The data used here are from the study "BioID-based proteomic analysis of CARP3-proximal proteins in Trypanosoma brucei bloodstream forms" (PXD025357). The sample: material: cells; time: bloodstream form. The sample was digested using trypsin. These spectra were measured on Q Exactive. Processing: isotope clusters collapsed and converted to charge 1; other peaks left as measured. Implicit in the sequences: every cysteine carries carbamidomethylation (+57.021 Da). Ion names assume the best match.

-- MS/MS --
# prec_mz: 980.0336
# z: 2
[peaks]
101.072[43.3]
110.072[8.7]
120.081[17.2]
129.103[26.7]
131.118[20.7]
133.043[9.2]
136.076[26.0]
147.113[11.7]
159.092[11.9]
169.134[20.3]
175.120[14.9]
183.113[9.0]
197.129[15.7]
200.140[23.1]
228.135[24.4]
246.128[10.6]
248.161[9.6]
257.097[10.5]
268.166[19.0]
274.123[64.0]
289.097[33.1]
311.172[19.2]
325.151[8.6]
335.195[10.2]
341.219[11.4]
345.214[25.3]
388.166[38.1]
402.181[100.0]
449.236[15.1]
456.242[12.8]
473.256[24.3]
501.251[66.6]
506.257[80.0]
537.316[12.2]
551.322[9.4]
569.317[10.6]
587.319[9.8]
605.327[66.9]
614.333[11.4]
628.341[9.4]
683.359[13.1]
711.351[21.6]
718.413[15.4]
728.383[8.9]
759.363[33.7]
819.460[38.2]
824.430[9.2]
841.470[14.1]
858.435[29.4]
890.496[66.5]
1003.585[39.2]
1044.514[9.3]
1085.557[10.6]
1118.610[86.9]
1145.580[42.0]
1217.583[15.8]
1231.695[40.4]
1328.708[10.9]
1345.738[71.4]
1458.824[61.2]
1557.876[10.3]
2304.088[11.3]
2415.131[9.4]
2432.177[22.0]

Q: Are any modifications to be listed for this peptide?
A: None.

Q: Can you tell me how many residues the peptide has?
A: Residues: 18.

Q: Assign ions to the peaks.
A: 147.113 y1 +K; 248.161 y2 +T; 335.195 y3 +S; 449.236 y4 +N; 506.257 y5 +G; 605.327 y6 +V; 718.413 y7 +I; 819.460 y8 +T; 890.496 y9 +A; 1003.585 y10 +I; 1118.610 y11 +D; 1231.695 y12 +L; 1345.738 y13 +N; 1458.824 y14 +L; 1557.876 y15 +V; 274.123 b2 +LC; 402.181 b3 +Q; 501.251 b4 +V; 614.333 b5 +L; 728.383 b6 +N; 841.470 b7 +L; 129.103 y1-H2O; 587.319 y6-H2O; 1328.708 y13-NH3; 711.351 b6-NH3; 824.430 b7-NH3; 246.128 a2; 473.256 a4; 200.140 int. QV-CO; 228.135 int. QV; 289.097 int. CQ; 341.219 int. QVL; 388.166 int. CQV; 101.072 imm. Q; 133.043 imm. C(cam)

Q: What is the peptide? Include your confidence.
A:
- LCQVLNLDIATIVGNSTK	99%

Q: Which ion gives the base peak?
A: mz=402.181; ion=b3; description=the first 3 residues (LCQ), charge 1+

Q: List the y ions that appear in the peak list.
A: y1, y2, y3, y4, y5, y6, y7, y8, y9, y10, y11, y12, y13, y14 and y15.

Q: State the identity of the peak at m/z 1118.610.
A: m/z 1118.610 corresponds to y11, i.e. the last 11 residues (DIATIVGNSTK), charge 1+.

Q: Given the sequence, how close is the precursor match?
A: Calculated m/z 980.0326 implies an error of +1.0 ppm.